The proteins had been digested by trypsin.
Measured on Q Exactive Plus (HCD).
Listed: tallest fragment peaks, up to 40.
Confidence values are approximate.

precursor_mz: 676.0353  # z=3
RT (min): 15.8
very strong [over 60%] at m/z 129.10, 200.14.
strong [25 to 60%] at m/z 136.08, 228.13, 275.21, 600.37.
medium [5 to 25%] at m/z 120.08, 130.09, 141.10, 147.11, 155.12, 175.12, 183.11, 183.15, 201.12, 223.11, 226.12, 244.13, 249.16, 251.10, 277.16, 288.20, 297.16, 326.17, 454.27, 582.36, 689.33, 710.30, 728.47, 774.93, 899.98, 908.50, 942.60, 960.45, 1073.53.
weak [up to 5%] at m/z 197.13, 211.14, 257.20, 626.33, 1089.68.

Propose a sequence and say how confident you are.
NISYSDKEFTIKPLDKK - 99%

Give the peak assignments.
200.14 a2 | 129.10 y1-H2O | 275.21 y2 | 136.08 imm. Y | 600.37 y5 | 228.13 b2 | 147.11 y1 | 183.11 internal IS-H2O | 899.98 y15²⁺ | 223.11 internal SY-CO | 120.08 imm. F | 130.09 y1-NH3 | 454.27 internal KPLD | 326.17 internal PLD | 244.13 internal DK | 251.10 internal SY | 728.47 y6 | 297.16 b3-H2O | 582.36 y5-H2O | 183.15 internal PL-CO | 774.93 y13²⁺ | 201.12 internal IS | 942.60 y8 | 1089.68 y9 | 257.20 y2-H2O | 211.14 internal PL

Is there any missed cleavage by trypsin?
Missed after K7 and K16; count 2.

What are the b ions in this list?
b2.